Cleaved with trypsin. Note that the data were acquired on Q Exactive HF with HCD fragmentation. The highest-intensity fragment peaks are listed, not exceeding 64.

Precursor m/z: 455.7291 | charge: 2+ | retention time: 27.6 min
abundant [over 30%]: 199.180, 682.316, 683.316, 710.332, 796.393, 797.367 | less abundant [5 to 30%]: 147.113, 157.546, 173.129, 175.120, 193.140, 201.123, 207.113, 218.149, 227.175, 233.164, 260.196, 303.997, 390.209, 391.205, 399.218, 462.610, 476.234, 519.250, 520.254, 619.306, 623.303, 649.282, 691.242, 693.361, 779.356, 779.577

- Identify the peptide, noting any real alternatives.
  ISSFEEAK
Confidence in the match: high, 99%
Close rivals: -

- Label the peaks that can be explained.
  147.113 y1, 173.129 a2, 201.123 b2, 218.149 y2, 476.234 y4, 623.303 y5, 710.332 y6, 779.356 y7-H2O, 797.367 y7

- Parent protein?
  Serine/threonine-protein phosphatase (ppp3ca, F1QD93), residues 473 to 480.

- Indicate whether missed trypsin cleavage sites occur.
  There are none.